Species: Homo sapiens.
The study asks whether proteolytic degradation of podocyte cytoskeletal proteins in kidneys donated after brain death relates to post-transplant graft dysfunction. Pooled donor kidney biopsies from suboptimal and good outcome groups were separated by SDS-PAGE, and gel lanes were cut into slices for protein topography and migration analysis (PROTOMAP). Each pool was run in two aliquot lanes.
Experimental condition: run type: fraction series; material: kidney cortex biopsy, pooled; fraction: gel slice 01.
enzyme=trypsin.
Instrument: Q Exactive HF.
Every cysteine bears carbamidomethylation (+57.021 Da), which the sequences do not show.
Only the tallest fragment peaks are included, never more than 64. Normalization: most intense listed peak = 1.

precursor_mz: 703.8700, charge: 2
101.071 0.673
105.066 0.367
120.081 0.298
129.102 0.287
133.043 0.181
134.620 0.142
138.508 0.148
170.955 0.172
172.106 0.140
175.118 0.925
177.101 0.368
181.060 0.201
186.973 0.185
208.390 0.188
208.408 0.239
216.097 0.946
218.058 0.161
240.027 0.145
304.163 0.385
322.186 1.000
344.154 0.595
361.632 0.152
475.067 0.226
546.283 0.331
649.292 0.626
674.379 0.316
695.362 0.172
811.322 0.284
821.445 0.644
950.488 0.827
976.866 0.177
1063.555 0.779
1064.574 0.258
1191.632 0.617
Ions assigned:
y1 +R: 175.118
y2 +E: 304.163
y4 +LE: 546.283
y5 +K: 674.379
y6 +F: 821.445
y7 +E: 950.488
y9 +QL: 1191.632
b2 +SQ: 216.097
b3 +Q: 344.154
Imm-Q: 101.071
Imm-F: 120.081
Peptide matches:
  SQQLEFKLEER: very strong, 99%
Molecular formula: C61H99N17O21
Error: +3.8 ppm
Explained intensity: 50%
Backbone bonds with an ion: 8 of 10
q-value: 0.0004
Protein match: Nesprin-2 (SYNE2, Q8WXH0)
Species: Homo sapiens
Measured neutral mass: 1405.725 Da